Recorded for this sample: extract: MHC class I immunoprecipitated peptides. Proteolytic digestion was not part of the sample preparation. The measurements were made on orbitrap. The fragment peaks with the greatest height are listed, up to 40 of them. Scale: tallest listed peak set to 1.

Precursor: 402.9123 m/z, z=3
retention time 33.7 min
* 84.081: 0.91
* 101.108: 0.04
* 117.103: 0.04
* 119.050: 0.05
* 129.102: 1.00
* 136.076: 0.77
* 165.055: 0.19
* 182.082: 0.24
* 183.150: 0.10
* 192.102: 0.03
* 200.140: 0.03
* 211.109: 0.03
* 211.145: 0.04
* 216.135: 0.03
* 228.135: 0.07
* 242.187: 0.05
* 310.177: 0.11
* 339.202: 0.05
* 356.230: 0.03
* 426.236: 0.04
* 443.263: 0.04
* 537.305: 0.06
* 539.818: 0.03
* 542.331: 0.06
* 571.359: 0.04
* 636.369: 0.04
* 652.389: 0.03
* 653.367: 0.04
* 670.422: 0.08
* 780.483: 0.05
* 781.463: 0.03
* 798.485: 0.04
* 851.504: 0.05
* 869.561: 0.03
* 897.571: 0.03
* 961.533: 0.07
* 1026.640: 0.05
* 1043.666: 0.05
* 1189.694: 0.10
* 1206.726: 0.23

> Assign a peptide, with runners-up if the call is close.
{"KVQSKVNLKY": "confident, 99%"}

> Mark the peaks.
84.081 is K-NH3 immonium, 136.076 is Y immonium, 182.082 is y(1), 1206.726 is precursor, 310.177 is y(2), 670.422 is b(6), 537.305 is y(4), 339.202 is b(3)-NH3, 851.504 is y(7), 443.263 is b(4), 636.369 is y(5), 101.108 is a(1), 426.236 is b(4)-NH3, 211.145 is b(2)-NH3, 571.359 is b(5), 356.230 is b(3), 539.818 is y(9)++